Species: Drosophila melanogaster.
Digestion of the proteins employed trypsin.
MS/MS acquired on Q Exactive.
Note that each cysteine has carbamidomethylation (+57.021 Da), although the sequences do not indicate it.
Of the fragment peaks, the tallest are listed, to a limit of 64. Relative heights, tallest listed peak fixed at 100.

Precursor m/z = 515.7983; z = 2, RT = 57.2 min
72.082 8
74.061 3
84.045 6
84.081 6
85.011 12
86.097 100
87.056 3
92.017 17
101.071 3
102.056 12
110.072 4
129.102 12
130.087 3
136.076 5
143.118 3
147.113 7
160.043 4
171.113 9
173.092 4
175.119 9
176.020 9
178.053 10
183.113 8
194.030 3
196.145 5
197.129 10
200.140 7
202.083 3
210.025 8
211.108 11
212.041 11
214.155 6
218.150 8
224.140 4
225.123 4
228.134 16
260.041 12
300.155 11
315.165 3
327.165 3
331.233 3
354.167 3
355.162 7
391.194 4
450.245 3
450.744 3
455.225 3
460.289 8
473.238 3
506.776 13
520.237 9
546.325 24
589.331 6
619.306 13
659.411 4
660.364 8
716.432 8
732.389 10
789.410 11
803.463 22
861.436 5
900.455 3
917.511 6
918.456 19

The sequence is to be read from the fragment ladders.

Precursor m/z 515.7983, charge 2+, neutral mass 1029.582 Da.

We read the y series from the C-terminus, starting from water plus a proton (19.018):
y1 147.113: +128.095 = K
y2 218.150: +71.037 = A
y3 331.233: +113.083 = L/I
y? 546.325: +215.092 = a mass that would fit N + T, or Q + S
y? 659.411: +113.086 = L/I
y? 716.432: +57.021 = G
y? 803.463: +87.031 = S
y? 917.511: +114.048 = N
What is left from the last y ion to MH+: 113.08 = L/I

b series, reading in from the N-terminus, initial value a proton (1.007):
b2 228.134: +227.127 = a mass that would fit A + R, or L/I + N, or Q + V
b3 315.165: +87.031 = S

So far the sequence reads LNSGL[215.092 Da]LAK, with masses in place of the unread parts. L = Leu or Ile.

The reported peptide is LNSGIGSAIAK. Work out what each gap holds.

215.092: GSA, 215.091 by calculation
Peptide mass: 1029.582 Da (calculated).

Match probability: 99%
Assignments: 147.113 y1; 218.150 y2; 331.233 y3; 546.325 y6; 659.411 y7; 716.432 y8; 803.463 y9; 917.511 y10; 228.134 b2; 315.165 b3; 129.102 y1-H2O; 130.087 y1-NH3; 450.744 y10-NH3++; 211.108 b2-NH3; 355.162 b4-NH3; 200.140 a2; 143.118 GI-CO internal; 171.113 GI internal; 202.083 NS internal; 84.081 imm K-NH3; 86.097 imm L/I; 87.056 imm N